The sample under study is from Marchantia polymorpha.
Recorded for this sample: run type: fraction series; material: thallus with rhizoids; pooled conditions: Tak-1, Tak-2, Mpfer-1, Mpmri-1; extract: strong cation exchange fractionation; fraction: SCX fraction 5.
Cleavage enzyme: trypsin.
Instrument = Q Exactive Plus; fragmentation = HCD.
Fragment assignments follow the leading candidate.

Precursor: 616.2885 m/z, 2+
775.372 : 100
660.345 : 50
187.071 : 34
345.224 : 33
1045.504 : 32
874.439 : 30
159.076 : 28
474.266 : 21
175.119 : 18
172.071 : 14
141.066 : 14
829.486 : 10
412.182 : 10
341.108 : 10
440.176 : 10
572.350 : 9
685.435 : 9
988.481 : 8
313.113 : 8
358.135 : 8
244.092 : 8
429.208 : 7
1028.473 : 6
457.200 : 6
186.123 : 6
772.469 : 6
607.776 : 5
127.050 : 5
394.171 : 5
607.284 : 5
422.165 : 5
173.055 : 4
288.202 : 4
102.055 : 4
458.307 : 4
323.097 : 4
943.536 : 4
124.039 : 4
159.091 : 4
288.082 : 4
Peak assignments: {"175.12": "y1", "288.20": "y2", "345.22": "y3", "474.27": "y4", "660.35": "y5", "775.37": "y6", "874.44": "y7", "988.48": "y8", "1045.50": "y9", "187.07": "b2", "244.09": "b3", "358.14": "b4", "457.20": "b5", "429.21": "y7-NH3++", "1028.47": "y9-NH3", "341.11": "b4-NH3", "440.18": "b5-NH3", "159.08": "a2", "607.28": "precursor-H2O++", "607.78": "precursor-NH3++", "172.07": "internal-GN", "102.06": "imm E", "159.09": "imm W"}
Plausible peptides:
- GEGNVDWEGLR | 99%
PTMs: none
Matched intensity: 80%
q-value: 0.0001
Residues whose order the peaks leave open: G1-E2